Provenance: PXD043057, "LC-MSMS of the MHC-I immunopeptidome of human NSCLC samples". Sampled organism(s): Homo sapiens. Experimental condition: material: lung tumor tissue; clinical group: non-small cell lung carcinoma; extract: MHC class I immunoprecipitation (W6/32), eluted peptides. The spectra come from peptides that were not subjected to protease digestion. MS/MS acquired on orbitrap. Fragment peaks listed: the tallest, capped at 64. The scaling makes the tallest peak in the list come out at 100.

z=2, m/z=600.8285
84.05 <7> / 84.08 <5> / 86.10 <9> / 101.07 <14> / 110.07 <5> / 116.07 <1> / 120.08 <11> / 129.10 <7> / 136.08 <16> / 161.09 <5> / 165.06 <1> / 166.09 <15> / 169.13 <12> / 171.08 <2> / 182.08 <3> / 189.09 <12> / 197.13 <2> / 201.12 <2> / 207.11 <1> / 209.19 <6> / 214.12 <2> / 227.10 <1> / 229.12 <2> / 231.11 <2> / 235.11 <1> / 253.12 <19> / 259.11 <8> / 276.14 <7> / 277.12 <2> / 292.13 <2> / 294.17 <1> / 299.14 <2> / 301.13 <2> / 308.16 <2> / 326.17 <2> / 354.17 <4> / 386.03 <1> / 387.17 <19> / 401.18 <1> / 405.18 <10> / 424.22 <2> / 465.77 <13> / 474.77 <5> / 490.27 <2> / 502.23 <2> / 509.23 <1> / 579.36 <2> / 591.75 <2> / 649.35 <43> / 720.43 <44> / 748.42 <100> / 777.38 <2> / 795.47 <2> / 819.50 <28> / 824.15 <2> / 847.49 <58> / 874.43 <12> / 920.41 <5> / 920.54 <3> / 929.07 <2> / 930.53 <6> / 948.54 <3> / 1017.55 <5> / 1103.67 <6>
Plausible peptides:
#1 HRIQNVVTSF (confidence 99%)
Chemical formula: C53H85N17O15 | Monoisotopic mass: 1199.6411 Da | Matched intensity: 73% | Bond coverage: 6 of 9 | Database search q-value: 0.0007 | Protein match: Laminin subunit beta-2 (LAMB2, P55268) | Order not shown by the fragments: H1-R2, I3-N5
Annotated peaks: 748.42 = b6, 847.49 = b7, 720.43 = a6, 649.35 = b5, 819.50 = a7, 253.12 = y2, 166.09 = y1, 101.07 = imm. Q, 465.77 = b8-H2O 2+, 189.09 = int TS, 120.08 = imm. F, 86.10 = imm. L/I, 84.05 = imm. Q-NH3, 930.53 = b8-H2O, 1017.55 = b9-H2O, 110.07 = imm. H, 474.77 = b8 2+, 161.09 = int TS-CO, 354.17 = y3, 948.54 = b8, 920.54 = a8, 201.12 = int VT, 777.38 = y7-NH3, 171.08 = int TS-H2O, 214.12 = int NV, 235.11 = y2-H2O, 294.17 = b2